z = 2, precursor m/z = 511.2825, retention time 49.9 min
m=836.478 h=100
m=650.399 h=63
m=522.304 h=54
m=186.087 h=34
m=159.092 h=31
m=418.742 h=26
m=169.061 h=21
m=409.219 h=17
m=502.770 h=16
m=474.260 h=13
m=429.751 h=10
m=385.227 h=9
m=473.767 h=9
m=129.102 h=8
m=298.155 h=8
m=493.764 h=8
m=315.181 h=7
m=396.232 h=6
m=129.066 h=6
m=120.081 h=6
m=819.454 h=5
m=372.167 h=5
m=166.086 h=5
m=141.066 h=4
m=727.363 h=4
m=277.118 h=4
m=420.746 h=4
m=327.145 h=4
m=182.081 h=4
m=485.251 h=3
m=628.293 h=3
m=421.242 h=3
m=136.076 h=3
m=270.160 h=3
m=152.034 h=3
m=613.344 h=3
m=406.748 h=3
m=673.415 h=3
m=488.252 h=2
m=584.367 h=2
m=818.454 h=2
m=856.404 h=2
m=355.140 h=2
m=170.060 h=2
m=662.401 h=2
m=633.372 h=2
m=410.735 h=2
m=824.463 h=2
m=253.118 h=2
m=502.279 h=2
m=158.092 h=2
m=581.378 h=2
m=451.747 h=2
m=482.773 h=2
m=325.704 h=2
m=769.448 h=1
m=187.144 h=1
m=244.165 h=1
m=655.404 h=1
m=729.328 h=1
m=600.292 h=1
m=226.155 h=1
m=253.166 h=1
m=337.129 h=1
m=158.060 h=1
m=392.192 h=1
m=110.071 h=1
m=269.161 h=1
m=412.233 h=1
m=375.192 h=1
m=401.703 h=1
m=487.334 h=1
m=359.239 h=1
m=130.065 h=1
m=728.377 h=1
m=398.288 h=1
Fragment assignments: 182.081: y1; 253.118: y2; 409.219: y3; 522.304: y4; 650.399: y5; 325.704: y5(2+); 836.478: y6; 418.742: y6(2+); 482.773: y7(2+); 186.087: b2; 372.167: b3; 613.344: b5; 769.448: b6; 385.227: b6(2+); 420.746: b7(2+); 392.192: y3-NH3; 633.372: y5-NH3; 819.454: y6-NH3; 474.260: y7-NH3(2+); 169.061: b2-NH3; 355.140: b3-NH3; 412.233: b7-NH3(2+); 158.092: a2; 502.279: precursor-H2O(2+); 502.770: precursor-NH3(2+); 315.181: WK internal; 398.288: KIR internal; 584.367: WKIR internal; 136.076: imm(Y); 159.092: imm(W)
Candidate peptides: {"GQWKIRAY": "99%"}
Precursor error: -0.1 ppm; Backbone bonds with an ion: 7 of 7; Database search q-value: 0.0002; Source protein: Complement C3 (C3, P01024); Residues: 202-209; Order not shown by the fragments: none

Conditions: The material is from Homo sapiens. Experimental condition: extract: HLA-I bound peptides (immunoprecipitation). The peptides were analyzed without enzymatic digestion. MS2 spectra: HCD, acquired on Orbitrap Fusion Lumos.